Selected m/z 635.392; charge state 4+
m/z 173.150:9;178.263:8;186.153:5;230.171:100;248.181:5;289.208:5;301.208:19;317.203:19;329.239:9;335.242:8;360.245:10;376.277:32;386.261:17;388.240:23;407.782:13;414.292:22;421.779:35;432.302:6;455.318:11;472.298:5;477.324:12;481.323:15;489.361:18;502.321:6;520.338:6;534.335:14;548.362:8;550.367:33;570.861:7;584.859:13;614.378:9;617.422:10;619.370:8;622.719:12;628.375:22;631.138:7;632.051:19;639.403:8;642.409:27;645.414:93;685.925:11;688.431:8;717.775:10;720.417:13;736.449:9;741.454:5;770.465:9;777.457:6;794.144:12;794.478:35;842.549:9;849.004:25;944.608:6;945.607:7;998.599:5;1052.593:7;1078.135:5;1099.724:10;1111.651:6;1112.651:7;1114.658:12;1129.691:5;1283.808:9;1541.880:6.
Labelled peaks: y1 = 376.28 | y2 = 477.32 | y3 = 548.36 | y4 = 645.41 | y6 = 1099.72 | y6^2 = 550.37 | y8 = 1283.81 | y8^2 = 642.41 | y9^2 = 685.93 | y10^2 = 736.45 | y12^2 = 849.00 | y14^3 = 717.78 | y15^3 = 741.45 | b1 = 317.20 | b2 = 388.24 | b4 = 842.55 | b4^2 = 421.78 | b6^2 = 534.34 | b7^2 = 584.86 | b8^2 = 628.38 | b10^2 = 720.42 | b12^3 = 632.05 | b8-H2O^2 = 619.37 | a1 = 289.21 | a2 = 360.25 | prec-NH3^4 = 631.14 | int(PK(+229.16)) = 455.32 | int(PSPK(+229.16)) = 639.40 | tag ion = 230.17
Peptide call: (+229.16)-SAPK(+229.16)PQTSPSPK(+229.16)PATK(+229.16)
Reliability: secure
PTMs: a TMT 6/10/11-plex tag on the N-terminus, a TMT 6/10/11-plex tag on K4, a TMT 6/10/11-plex tag on K12 and a TMT 6/10/11-plex tag on K16
Cleavages seen: 11 of 15
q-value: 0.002
Protein match: Adenylyl cyclase-associated protein (Cap1, G3HN88)
Position in protein: 300-315
Taxon: Cricetulus griseus
Order not fixed by the main ion series: P3-K4, P5-Q6, P9-S10, P11-K12

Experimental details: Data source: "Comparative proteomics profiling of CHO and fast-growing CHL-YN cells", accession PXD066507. The analysed material came from Cricetulus griseus. Sample details: tmt channels: CHO-K1-IgG cells, CHL-YN-IgG cells, lung tissue (triplicates); fraction: 24. Digestion: trypsin. The measurements used Orbitrap Fusion Lumos as the mass spectrometer and HCD for fragmentation.